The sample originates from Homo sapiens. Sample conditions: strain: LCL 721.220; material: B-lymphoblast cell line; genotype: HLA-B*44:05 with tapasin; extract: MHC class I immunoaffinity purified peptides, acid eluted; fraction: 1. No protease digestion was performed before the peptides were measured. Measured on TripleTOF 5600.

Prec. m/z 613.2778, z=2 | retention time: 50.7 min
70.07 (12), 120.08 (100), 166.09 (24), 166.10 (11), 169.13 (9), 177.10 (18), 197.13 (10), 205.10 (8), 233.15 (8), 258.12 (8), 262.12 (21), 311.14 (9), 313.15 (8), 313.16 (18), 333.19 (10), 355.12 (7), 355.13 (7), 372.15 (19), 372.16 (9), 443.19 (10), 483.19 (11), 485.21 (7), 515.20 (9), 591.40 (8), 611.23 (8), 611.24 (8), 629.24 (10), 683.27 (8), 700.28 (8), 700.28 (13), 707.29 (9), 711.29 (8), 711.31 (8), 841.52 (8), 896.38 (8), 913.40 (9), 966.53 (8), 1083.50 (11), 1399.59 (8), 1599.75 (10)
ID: QENQEAVGGFF (99%)
Formula: C54H76N14O19
Theoretical neutral mass: 1224.5411 Da
Share of listed intensity explained: 53%
Bonds covered: 5 of 10
From protein: Protein NipSnap homolog 1 (NIPSNAP1, Q9BPW8)
Protein positions: 212-222
Measured neutral mass: 1224.541 Da
Order not shown by the fragments: Q1-N3, Q4-E5, V7-G9
Ion assignments:
70.07 12 unassigned
120.08 100 imm(F)
166.09 24 y1
166.10 11 unassigned
169.13 9 unassigned
177.10 18 unassigned
197.13 10 unassigned
205.10 8 unassigned
233.15 8 unassigned
258.12 8 unassigned
262.12 21 internal GGF
311.14 9 unassigned
313.15 8 unassigned
313.16 18 y2
333.19 10 unassigned
355.12 7 b3-NH3
355.13 7 unassigned
372.15 19 b3
372.16 9 unassigned
443.19 10 internal NQEA
483.19 11 b4-NH3
485.21 7 unassigned
515.20 9 unassigned
591.40 8 unassigned
611.23 8 unassigned
611.24 8 b5-H2O
629.24 10 b5
683.27 8 b6-NH3
700.28 8 unassigned
700.28 13 b6
707.29 9 unassigned
711.29 8 unassigned
711.31 8 unassigned
841.52 8 unassigned
896.38 8 b9-NH3
913.40 9 b9
966.53 8 unassigned
1083.50 11 unassigned
1399.59 8 unassigned
1599.75 10 unassigned